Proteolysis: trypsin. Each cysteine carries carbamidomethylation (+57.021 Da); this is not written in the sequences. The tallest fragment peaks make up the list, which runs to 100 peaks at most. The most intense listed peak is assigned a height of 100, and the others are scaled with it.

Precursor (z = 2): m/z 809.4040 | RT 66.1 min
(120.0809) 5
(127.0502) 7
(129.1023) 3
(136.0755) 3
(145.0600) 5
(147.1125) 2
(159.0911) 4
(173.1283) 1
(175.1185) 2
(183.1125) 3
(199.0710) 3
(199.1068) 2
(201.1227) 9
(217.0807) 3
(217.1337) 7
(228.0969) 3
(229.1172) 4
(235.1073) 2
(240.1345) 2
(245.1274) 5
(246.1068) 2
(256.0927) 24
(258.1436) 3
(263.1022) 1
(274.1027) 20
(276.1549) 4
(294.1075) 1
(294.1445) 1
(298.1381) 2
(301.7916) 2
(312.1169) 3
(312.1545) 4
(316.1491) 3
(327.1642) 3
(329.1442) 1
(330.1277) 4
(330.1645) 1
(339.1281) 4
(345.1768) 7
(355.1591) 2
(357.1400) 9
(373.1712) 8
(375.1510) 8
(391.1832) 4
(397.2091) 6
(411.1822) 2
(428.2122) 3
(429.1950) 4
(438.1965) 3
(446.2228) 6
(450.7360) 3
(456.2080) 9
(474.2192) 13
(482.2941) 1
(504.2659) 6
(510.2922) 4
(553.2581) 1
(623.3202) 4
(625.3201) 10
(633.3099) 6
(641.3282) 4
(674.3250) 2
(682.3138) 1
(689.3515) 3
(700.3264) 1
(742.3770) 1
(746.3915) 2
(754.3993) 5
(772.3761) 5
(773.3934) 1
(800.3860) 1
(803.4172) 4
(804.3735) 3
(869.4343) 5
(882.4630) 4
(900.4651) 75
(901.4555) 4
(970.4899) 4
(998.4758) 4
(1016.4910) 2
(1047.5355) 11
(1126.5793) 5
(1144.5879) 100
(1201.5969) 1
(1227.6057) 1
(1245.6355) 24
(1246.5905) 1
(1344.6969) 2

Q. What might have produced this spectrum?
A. GSEVTPFPGLEIDEK
Probability: 99%

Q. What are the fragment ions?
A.
147.1125: y1
276.1549: y2
391.1832: y3
504.2659: y4
633.3099: y5
746.3915: y6
803.4172: y7
900.4651: y8
450.7360: y8^2
1047.5355: y9
1144.5879: y10
1245.6355: y11
623.3202: y11^2
1344.6969: y12
145.0600: b2
274.1027: b3
373.1712: b4
474.2192: b5
129.1023: y1-H2O
258.1436: y2-H2O
882.4630: y8-H2O
1126.5793: y10-H2O
772.3761: y14-NH3^2
127.0502: b2-H2O
256.0927: b3-H2O
355.1591: b4-H2O
456.2080: b5-H2O
553.2581: b6-H2O
700.3264: b7-H2O
246.1068: a3
345.1768: a4
446.2228: a5
173.1283: internal-VT-CO
183.1125: internal-VT-H2O
199.0710: internal-SE-H2O
199.1068: internal-TP
201.1227: internal-VT
217.0807: internal-SE
217.1337: internal-PF-CO
229.1172: internal-EV
245.1274: internal-PF
298.1381: internal-SEV-H2O
312.1545: internal-EVT-H2O
316.1491: internal-SEV
330.1645: internal-EVT
397.2091: internal-PGLE
510.2922: internal-PGLEI
625.3201: internal-PGLEID
641.3282: internal-PFPGLE
120.0809: imm(F)

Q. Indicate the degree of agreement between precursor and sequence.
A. Computed m/z 809.4040, giving 0.0 ppm error.